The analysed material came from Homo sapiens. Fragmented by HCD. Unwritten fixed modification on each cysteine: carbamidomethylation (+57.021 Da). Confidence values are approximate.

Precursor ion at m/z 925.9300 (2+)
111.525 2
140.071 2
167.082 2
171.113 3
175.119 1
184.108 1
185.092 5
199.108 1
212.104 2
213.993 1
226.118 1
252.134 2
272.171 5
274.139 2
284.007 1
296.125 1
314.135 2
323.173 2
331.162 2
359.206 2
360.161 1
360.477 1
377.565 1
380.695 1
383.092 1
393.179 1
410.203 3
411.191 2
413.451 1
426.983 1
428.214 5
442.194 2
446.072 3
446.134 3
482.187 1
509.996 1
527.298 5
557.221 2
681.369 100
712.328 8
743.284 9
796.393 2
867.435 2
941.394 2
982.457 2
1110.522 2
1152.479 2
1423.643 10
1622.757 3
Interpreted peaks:
175.119	y1 +R
272.171	y2 +P
359.206	y3 +S
527.298	y5 +PA
681.369	y7 +PG
796.393	y8 +D
867.435	y9 +A
982.457	y10 +D
1110.522	y11 +Q
1423.643	y14 +PSE
712.328	y14++
428.214	b4
212.104	b2-H2O
410.203	b4-H2O
411.191	b4-NH3
1152.479	b11-H2O
167.082	int(PS-H2O)
171.113	int(TP-CO)
185.092	int(PS)
199.108	int(TP)
226.118	int(GPA)
252.134	int(PGP)
296.125	int(PSE-H2O)
314.135	int(PSE)
323.173	int(PGPA)
442.194	int(PSEQ)
557.221	int(PSEQD)
Sequence: QTPTPSEQDADPGPASPR 0.99
Elemental formula: C76H119N23O31
Precursor mass error: +0.7 ppm
From protein: Zinc finger and SCAN domain-containing protein 1 (ZSCAN1, Q8NBB4)
Protein positions: 15-32
Species: Homo sapiens
Observed mass: 1849.845 Da